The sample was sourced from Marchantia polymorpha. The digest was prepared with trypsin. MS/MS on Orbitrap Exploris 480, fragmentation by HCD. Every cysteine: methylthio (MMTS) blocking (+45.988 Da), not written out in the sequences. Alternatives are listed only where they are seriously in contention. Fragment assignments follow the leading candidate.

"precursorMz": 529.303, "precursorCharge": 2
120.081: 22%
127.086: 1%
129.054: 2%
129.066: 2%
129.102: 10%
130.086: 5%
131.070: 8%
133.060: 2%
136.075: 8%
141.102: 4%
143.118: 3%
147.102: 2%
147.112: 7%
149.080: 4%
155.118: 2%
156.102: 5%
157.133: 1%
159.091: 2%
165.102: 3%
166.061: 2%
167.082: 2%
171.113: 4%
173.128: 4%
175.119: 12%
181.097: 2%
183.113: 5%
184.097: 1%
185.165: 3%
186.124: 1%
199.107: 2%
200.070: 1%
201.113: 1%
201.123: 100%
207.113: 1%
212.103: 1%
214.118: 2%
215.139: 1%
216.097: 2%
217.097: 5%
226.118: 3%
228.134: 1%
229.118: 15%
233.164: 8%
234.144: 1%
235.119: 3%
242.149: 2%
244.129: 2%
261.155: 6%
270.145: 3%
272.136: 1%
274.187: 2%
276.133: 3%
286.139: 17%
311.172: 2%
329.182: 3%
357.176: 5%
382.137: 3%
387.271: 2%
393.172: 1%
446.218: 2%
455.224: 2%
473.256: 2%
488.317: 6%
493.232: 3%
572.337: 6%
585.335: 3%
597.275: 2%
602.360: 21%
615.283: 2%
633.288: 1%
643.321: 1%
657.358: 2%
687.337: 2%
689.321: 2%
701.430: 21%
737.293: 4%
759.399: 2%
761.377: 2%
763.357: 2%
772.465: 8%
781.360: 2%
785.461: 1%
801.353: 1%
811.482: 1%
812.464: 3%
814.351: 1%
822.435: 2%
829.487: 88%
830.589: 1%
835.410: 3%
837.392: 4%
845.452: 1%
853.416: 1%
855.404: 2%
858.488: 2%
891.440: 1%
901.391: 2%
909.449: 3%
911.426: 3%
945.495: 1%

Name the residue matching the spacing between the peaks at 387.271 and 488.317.
The peaks are 101.046 apart, matching threonine (T) with residue mass 101.048.

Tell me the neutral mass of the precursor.
Taking the proton mass 1.00728 off the m/z and then multiplying by 2 gives 1056.591 Da.

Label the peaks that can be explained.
{"y1": 175.12, "y2": 274.19, "y3": 387.27, "y4": 488.32, "y5": 602.36, "y6": 701.43, "y7": 772.47, "y8": 829.49, "b2": 229.12, "b3": 286.14, "b4": 357.18, "y5-NH3": 585.34, "y8-H2O": 811.48, "y8-NH3": 812.46, "a2": 201.12, "a4": 329.18, "GA internal": 129.07, "IG-CO internal": 143.12, "IG internal": 171.11, "VN-CO internal": 186.12, "VN internal": 214.12, "TL internal": 215.14, "NT internal": 216.10, "GAV internal": 228.13, "IGA internal": 242.15}

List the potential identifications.
DIGAVNTLVR (prob. 99%)

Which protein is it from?
Uncharacterized protein (AXG93_2891s1380, A0A176WNE9), residues 313 to 322; number of other genes with the same peptide: 1.

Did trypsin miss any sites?
None were missed.